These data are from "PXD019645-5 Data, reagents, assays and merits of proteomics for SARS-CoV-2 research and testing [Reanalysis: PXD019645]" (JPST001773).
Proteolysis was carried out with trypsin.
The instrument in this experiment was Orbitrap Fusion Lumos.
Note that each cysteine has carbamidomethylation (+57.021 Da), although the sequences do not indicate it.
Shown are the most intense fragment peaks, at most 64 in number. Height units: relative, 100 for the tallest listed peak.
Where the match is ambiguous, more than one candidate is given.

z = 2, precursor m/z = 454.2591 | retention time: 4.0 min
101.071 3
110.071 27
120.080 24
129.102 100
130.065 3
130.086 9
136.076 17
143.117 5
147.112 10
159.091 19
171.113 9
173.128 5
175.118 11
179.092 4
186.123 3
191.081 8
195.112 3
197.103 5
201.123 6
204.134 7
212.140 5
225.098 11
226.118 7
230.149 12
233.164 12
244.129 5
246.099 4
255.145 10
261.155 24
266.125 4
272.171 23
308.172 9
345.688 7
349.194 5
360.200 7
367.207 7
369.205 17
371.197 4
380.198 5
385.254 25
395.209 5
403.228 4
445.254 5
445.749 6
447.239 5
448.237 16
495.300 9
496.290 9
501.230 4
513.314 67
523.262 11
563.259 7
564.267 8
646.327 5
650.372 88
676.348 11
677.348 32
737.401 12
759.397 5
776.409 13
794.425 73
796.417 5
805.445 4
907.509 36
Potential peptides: {"KEHQPLR": "leaning, 70%"}
Neutral mass: 906.504 Da
Peak identities: imm(Q) = 101.07, imm(H) = 110.07, y1 = 175.12, a2 = 230.15, b6++ = 367.21, y3 = 385.25, b3 = 395.21, precursor-H2O++ = 445.25, precursor-NH3++ = 445.75, y4-H2O = 495.30, y4-NH3 = 496.29, y4 = 513.31, b4 = 523.26, y5 = 650.37, precursor = 907.51